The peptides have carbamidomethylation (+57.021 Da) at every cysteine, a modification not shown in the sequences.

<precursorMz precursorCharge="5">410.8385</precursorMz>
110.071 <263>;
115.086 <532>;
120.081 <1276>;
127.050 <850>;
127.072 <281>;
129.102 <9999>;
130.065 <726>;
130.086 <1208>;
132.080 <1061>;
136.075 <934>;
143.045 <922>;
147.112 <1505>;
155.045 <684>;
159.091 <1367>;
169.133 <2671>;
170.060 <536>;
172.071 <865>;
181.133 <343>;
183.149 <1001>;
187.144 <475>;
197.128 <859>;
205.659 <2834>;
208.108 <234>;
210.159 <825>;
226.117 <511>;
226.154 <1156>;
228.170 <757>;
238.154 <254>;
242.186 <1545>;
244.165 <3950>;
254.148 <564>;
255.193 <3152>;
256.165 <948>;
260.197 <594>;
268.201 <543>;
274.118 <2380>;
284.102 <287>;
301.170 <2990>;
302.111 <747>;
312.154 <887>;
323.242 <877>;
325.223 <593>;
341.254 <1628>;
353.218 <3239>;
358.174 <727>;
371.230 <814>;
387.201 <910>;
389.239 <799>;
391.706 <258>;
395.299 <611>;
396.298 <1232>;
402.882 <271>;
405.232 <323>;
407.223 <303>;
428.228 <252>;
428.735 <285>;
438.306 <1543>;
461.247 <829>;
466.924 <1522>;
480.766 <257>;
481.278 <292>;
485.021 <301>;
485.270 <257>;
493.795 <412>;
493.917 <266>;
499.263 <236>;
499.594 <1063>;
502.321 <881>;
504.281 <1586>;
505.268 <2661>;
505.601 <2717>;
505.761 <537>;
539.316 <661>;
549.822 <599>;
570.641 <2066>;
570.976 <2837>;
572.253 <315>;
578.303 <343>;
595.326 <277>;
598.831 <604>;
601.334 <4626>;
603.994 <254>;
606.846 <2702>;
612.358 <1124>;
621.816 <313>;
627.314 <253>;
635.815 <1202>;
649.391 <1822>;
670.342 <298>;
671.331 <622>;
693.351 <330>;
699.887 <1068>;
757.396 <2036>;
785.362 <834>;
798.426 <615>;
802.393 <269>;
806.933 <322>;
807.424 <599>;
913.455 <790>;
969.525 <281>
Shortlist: {"IKVPVDWNRVNKPPYPK": 0.99}
PTMs: none | Precursor error: +1.8 ppm | Matched intensity: 52% | Bond coverage: 12 of 16 | Protein's organism: Homo sapiens | Measured neutral mass: 2049.156 Da | Order not shown by the fragments: I1-K2, R9-K12
Marked peaks:
  129.102 y1-H2O
  130.086 y1-NH3
  136.075 Y immonium
  147.112 y1
  159.091 W immonium
  226.154 y2-H2O
  242.186 b2
  244.165 y2
  301.170 y5++
  312.154 internal PVD
  323.242 b3-H2O
  325.223 internal KVP
  341.254 b3
  358.174 internal PPY
  407.223 y3
  438.306 b4
  466.924 y11+++
  504.281 y4
  505.268 y12+++
  505.601 y12+++ isotope
  549.822 y9++
  570.641 y14+++
  570.976 y14+++ isotope
  572.253 internal DWNR
  601.334 y5
  606.846 y10++
  699.887 y11++
  757.396 y12++
  798.426 y13-NH3++
  806.933 y13++

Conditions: This one is from Homo sapiens. The study asks which proteins released by acute myeloid leukemia blasts, either as soluble secreted factors or in extracellular vesicles such as exosomes, might mediate apoptosis resistance as measured by the Anti-Apoptotic Index. This part holds 10 runs in two series (A and B, five each). Experimental condition: clinical group: acute myeloid leukemia; method: Q Exactive LC-MS/MS. Protein digestion was performed with trypsin. Frag. method: HCD.